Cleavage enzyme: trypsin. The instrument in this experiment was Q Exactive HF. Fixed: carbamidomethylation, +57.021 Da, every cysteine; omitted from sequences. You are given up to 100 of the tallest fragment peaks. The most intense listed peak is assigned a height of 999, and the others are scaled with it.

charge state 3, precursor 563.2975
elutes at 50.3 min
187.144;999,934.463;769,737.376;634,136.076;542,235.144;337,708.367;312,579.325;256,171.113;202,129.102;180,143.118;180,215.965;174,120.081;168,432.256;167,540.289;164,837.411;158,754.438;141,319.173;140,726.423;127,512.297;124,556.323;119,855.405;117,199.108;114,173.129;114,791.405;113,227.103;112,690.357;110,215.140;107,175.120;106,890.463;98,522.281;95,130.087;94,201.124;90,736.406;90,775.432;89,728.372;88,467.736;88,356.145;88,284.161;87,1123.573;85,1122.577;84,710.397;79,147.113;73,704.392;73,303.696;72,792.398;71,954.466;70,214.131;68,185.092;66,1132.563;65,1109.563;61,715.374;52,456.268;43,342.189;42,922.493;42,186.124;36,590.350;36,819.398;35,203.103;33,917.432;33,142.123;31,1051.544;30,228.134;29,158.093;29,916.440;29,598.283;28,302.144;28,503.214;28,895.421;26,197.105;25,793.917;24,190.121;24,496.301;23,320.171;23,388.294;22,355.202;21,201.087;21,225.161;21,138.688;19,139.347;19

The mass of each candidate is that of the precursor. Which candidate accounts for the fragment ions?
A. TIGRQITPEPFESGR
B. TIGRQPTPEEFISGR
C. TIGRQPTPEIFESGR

B, i.e. TIGRQPTPEEFISGR.

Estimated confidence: confident, 99%
Interpreted peaks: 120.081 (immonium F), 143.118 (int(IG-28)), 158.093 (y1-17), 171.113 (int(IG)), 173.129 (int(IS-28)), 175.120 (y1), 187.144 (a2), 199.108 (int(PT)), 201.124 (int(IS)), 214.131 (y2-18), 215.140 (b2), 227.103 (int(PE)), 302.144 (y3-17), 319.173 (y3), 342.189 (int(GRQ)), 356.145 (int(PEE)), 432.256 (y4), 467.736 (y8(2+)), 503.214 (int(PEEF)), 556.323 (b5), 579.325 (y5), 690.357 (y6-18), 708.367 (y6), 728.372 (y13-18(2+)), 736.406 (b7-18), 737.376 (y13(2+)), 793.917 (y14(2+)), 819.398 (y7-18), 837.411 (y7), 917.432 (y8-17), 934.463 (y8), 1109.563 (b10), 1132.563 (y10)
Probably co-isolated: YVTTVAEFANSDKIK (3+, m/z 562.63): 147.113 (y1), 388.294 (y3), 590.350 (y5), 704.392 (y6), 775.432 (y7), 1051.544 (y9), 1122.577 (y10)